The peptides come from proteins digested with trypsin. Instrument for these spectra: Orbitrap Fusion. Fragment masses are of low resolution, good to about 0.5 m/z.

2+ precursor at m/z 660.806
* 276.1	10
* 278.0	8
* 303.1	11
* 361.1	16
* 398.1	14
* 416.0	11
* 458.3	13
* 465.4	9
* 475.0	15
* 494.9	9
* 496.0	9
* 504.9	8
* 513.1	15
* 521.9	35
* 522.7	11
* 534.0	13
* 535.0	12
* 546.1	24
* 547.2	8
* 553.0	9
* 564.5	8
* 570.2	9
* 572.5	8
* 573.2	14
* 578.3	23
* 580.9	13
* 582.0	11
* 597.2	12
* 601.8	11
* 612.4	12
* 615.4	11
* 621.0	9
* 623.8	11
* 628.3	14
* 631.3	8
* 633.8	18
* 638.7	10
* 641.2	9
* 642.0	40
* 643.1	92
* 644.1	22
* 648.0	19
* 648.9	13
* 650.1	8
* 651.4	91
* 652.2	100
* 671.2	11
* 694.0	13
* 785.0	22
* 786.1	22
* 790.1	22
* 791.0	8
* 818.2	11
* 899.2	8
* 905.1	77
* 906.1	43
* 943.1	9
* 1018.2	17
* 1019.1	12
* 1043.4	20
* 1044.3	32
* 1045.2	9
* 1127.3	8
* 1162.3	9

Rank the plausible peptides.
1) ASGSLDEDANSVR: 0.99

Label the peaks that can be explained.
b4 303.1
y3 361.1
b5-H2O 398.1
b5 416.0
y4 475.0
b6-H2O 513.1
y5 546.1
y5 isotope 547.2
b7-H2O 642.0
precursor-H2O++ 651.4
y7 790.1
y7 isotope 791.0
y8 905.1
y8 isotope 906.1
y9 1018.2
y9 isotope 1019.1
y11 1162.3

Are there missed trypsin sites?
Zero missed sites.

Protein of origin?
Aspartate aminotransferase (KP509_20G012700, A0A8T2SEZ2), residues 276 to 288.

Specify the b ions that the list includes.
b4 and b5.